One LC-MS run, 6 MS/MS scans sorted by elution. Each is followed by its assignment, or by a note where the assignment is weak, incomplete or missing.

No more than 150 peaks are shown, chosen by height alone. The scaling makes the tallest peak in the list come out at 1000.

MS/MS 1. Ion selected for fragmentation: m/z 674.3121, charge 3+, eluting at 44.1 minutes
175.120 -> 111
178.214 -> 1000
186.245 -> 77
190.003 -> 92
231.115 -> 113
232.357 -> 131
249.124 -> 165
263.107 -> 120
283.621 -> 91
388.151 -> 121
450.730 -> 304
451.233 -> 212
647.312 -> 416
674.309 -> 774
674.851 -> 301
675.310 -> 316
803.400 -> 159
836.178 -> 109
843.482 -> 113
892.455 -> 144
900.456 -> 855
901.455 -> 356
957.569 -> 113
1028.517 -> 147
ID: EFEEESK[GG]QPGVSEQQR
Match confidence: high
Alternatives: n/a
Elemental formula: C83H129N25O34
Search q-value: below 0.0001
Protein's organism: Homo sapiens
Peak identities: y1 = 175.120; a2 = 249.124; b3-18 = 388.151; y8^2 = 450.730; y8^2 isotope = 451.233; y5 = 647.312; p^3 = 674.309; y7 = 803.400; y8 = 900.456; y8 isotope = 901.455; y9 = 1028.517

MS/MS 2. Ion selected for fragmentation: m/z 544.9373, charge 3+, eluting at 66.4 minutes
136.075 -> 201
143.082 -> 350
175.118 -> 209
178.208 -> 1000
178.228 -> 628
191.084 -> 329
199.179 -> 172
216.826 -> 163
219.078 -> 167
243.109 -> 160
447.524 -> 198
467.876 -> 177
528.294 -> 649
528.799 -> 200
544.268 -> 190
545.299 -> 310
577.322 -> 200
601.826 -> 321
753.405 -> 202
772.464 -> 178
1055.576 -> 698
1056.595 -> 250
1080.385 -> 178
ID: SMDPFPWQQK[GG]VR
Match confidence: high
Alternatives: n/a
Elemental formula: C73H109N21O20S
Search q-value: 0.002
Protein's organism: Homo sapiens
Peak identities: y1 = 175.118; a2 = 191.084; b2 = 219.078; y7^2 = 528.294; y7^2 isotope = 528.799; y8^2 = 601.826; y7 = 1055.576

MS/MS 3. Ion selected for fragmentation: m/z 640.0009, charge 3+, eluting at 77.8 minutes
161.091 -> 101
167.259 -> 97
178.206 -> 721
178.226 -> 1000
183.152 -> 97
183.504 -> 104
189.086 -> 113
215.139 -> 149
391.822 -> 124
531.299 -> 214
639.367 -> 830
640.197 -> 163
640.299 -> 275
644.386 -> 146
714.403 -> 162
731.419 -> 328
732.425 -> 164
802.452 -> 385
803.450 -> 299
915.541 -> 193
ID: STDQTVLEELASIK[GG]NR
Match confidence: high
Alternatives: n/a
Elemental formula: C79H136N24O31
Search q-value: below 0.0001
Protein's organism: Homo sapiens
Peak identities: a2 = 161.091; b2 = 189.086; y3 = 531.299; y4 = 644.386; y5-17 = 714.403; y5 = 731.419; y5 isotope = 732.425; y6 = 802.452; y6 isotope = 803.450; y7 = 915.541

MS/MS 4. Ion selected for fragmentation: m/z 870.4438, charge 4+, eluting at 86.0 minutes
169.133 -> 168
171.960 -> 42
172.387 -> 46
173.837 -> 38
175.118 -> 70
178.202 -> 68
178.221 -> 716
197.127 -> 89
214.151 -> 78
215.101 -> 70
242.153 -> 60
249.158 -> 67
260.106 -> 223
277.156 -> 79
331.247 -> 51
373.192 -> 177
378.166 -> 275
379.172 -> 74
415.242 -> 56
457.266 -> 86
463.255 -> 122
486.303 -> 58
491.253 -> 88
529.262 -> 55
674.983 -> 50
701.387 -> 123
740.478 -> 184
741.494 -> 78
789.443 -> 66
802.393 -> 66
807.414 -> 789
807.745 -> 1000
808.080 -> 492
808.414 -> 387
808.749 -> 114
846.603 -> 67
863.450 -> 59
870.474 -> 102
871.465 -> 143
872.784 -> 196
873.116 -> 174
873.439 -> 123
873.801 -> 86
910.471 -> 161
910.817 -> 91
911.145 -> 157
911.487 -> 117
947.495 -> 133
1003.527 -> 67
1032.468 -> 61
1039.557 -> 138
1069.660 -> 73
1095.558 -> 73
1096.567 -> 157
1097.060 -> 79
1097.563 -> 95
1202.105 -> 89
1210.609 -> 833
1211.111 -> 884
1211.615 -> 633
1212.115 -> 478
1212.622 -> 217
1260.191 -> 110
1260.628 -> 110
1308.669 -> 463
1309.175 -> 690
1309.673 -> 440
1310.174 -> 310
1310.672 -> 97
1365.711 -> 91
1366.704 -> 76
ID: VDYIMQLPVPMDAALNKEELLEYEEK[GG]KR
Match confidence: low
Alternatives: VDYIMQLPVPMDAALNKEELLEYEEKK[GG]R (very low); VDYIMQLPVPMDAALNK[GG]EELLEYEEKKR (very low)
Positional isomers that this scan does not fully resolve.
Protein's organism: Homo sapiens
Peak identities (first sequence): int. PV-28 = 169.133; y1 = 175.118; int. PV = 197.127; b2 = 215.101; int. YI-28 = 249.158; int. MQ = 260.106; int. YI = 277.156; int. IMQ = 373.192; b3 = 378.166; b3 isotope = 379.172; a4 = 463.255; b4 = 491.253; y19^3 = 807.414; y19^3 isotope = 807.745; y19^3 2nd isotope = 808.080; y19^3 3rd isotope = 808.414; b7 = 863.450; y21^3 = 872.784; y21^3 isotope = 873.116; y22^3 = 910.471; y15^2 = 1003.527; y7 = 1095.558; y17^2 = 1096.567; y17^2 isotope = 1097.060; y17^2 2nd isotope = 1097.563; y19-17^2 = 1202.105; y19^2 = 1210.609; y19^2 isotope = 1211.111; y19^2 2nd isotope = 1211.615; y19^2 3rd isotope = 1212.115; y21^2 = 1308.669; y21^2 isotope = 1309.175; y21^2 2nd isotope = 1309.673; y21^2 3rd isotope = 1310.174

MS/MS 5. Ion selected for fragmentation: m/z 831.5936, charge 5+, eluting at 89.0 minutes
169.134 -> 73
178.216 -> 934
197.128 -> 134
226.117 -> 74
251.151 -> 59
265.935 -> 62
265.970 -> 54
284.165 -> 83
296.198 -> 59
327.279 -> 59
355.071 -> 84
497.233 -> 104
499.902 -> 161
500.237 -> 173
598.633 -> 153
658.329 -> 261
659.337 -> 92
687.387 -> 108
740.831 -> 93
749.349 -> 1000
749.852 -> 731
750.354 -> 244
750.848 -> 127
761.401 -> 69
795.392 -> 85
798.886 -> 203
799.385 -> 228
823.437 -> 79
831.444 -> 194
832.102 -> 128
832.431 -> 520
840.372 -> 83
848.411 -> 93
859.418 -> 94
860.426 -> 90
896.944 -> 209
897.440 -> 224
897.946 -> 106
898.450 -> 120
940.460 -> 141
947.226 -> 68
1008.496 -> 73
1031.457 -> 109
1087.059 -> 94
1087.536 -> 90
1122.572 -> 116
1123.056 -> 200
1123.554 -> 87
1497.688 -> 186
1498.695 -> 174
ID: GDPQVYEELFSYSC[Carbamidomethyl]PK[GG]FLSPVVPNYDNVHPNYHK
Match confidence: high
Alternatives: n/a
Elemental formula: C190H269N47O57S
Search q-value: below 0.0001
Protein's organism: Homo sapiens
Peak identities: int. PV-28 = 169.134; int. PV = 197.128; int. PQ = 226.117; int. PVV = 296.198; b5 = 497.233; y12^3 = 499.902; y12^3 isotope = 500.237; y5 = 658.329; y5 isotope = 659.337; int. PK[GG]FLS = 687.387; y12-17^2 = 740.831; y12^2 = 749.349; y12^2 isotope = 749.852; y12^2 2nd isotope = 750.354; y6 = 795.392; y13^2 = 798.886; y13^2 isotope = 799.385; y14^2 = 848.411; y15^2 = 896.944; y15^2 isotope = 897.440; y15^2 2nd isotope = 897.946; y15^2 3rd isotope = 898.450; y16^2 = 940.460; y8 = 1008.496; b9 = 1031.457; y12 = 1497.688; y12 isotope = 1498.695

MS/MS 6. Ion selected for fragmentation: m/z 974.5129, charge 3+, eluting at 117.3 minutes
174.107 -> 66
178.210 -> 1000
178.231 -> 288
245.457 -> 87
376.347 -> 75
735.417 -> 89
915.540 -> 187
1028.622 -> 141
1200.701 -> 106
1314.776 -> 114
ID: AVSGASAGDYSDAIETLLTAIAVIK[GG]QSR
Match confidence: low
Alternatives: n/a
Peak identities: y7 = 915.540; y8 = 1028.622; y10 = 1200.701

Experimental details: The sample comes from Homo sapiens. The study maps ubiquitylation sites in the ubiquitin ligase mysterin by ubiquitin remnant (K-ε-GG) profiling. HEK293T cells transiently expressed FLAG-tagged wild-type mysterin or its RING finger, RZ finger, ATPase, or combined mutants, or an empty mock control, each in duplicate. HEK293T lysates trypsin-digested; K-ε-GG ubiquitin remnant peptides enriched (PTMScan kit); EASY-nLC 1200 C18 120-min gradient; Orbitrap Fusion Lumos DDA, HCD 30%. Sample conditions: strain: HEK293T; material: cells; genotype: mysterin wild type overexpression; extract: K-ε-GG ubiquitin remnant peptide enrichment. Proteins were subjected to digestion with trypsin. Run on Orbitrap Fusion Lumos, fragmented with HCD.